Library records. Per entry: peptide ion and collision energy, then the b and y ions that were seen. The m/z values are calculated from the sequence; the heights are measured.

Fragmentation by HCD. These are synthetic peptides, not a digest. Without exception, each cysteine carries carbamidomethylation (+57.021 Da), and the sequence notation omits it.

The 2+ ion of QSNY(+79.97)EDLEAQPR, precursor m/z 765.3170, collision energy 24
(175.1190 3)[y1] (216.0979 9)[b2] (272.1717 100)[y2] (330.1408 5)[b3] (400.2303 39)[y3]
(471.2674 51)[y4] (573.1705 4)[b4] (600.3100 62)[y5] (600.7502 3)[y9++] (657.7717 19)[y10++]
(701.2877 10)[y11++] (702.2131 3)[b5] (713.3940 32)[y6] (817.2400 3)[b6] (828.4210 42)[y7]
(930.3241 2)[b7] (957.4636 40)[y8] (1059.3667 5)[b8] (1130.4038 5)[b9] (1200.4933 17)[y9]
(1258.4624 8)[b10] (1314.5361 16)[y10]

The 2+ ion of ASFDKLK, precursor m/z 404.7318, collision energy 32
(147.1128 58)[y1] (159.0764 47)[b2] (260.1969 45)[y2] (325.6972 46)[y5++] (369.2133 54)[y6++]
(388.2918 38)[y3] (503.3188 93)[y4] (650.3872 100)[y5] (662.3508 8)[b6] (737.4192 66)[y6]

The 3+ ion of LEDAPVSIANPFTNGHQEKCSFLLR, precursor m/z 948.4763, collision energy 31
(175.1190 25)[y1] (243.1339 41)[b2] (288.2030 5)[y2] (358.1609 95)[b3] (401.2871 3)[y3]
(429.1980 19)[b4] (526.2507 6)[b5] (548.3555 4)[y4] (635.3875 10)[y5] (659.3403 5)[y10++]
(687.8510 4)[y11++] (744.8724 5)[y12++] (795.4182 23)[y6] (868.9305 8)[y14++] (917.4568 100)[y15++]
(923.5131 15)[y7] (974.4783 39)[y16++] (1009.9969 56)[y17++] (1010.5153 69)[b10] (1052.5558 13)[y8]
(1066.5389 18)[y18++] (1110.0549 48)[y19++] (1159.5891 19)[y20++] (1180.6143 18)[y9] (1208.1155 51)[y21++]
(1243.6340 5)[y22++] (1301.1476 9)[y23++] (1317.6732 8)[y10] (1374.6947 17)[y11] (1488.7375 9)[y12]
(1589.7853 10)[y13] (1736.8538 4)[y14] (1833.9065 11)[y15]

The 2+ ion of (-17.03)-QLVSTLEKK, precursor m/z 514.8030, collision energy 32
(147.1128 11)[y1] (225.1234 6)[b2] (275.2078 31)[y2] (309.6947 2)[y5++] (324.1918 23)[b3]
(353.2107 23)[y6++] (402.7449 31)[y7++] (404.2504 12)[y3] (411.2238 8)[b4] (459.2870 1)[y8++]
(512.2715 3)[b5] (517.3344 21)[y4] (618.3821 31)[y5] (625.3555 1)[b6] (705.4141 100)[y6]
(754.3981 1)[b7] (804.4825 11)[y7]

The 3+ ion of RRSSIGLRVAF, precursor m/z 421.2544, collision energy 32
(157.1084 13)[b2++] (166.0863 87)[y1] (200.6244 11)[b3++] (237.1234 25)[y2] (244.1404 18)[b4++]
(300.6824 5)[b5++] (313.2095 2)[b2] (329.1932 18)[b6++] (385.7352 23)[b7++] (463.7858 3)[b8++]
(475.2769 3)[y9++] (487.2736 3)[b4] (492.2929 13)[y4] (513.3199 5)[b9++] (548.8385 3)[b10++]
(553.3275 3)[y10++] (605.3770 15)[y5] (662.3984 100)[y6] (775.4825 10)[y7] (862.5145 10)[y8]
(949.5466 8)[y9]